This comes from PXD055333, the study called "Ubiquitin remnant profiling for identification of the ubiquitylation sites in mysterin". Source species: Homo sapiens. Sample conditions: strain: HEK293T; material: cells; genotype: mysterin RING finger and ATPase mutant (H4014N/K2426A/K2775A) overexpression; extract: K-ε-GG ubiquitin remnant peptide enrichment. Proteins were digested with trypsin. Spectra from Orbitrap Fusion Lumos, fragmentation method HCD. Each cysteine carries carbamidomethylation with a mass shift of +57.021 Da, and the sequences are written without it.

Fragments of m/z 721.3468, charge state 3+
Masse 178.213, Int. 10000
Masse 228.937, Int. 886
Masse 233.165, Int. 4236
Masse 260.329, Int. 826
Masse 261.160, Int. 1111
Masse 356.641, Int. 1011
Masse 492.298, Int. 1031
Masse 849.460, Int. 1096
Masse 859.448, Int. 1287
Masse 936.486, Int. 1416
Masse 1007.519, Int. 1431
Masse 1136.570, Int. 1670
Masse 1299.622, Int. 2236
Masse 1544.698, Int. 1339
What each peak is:
- 492.298: y4
- 849.460: y6 +K(+114.04)D
- 936.486: y7 +S
- 1007.519: y8 +A
- 1136.570: y9 +E
- 1299.622: y10 +Y
- 1544.698: y12 +NM
- 261.160: b2 +FI
- 233.165: a2
Interpretation: FIEDLNMYEASK(+114.04)DGLFR
Match probability: 99%
Elemental formula: C96H144N24O31S
Monoisotopic mass: 2161.0150 Da
Precursor mass error: +1.6 ppm
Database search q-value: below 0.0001
Source protein: LIM domain-containing protein 1 (LIMD1, Q9UGP4)
Residues: 14-30
Species: Homo sapiens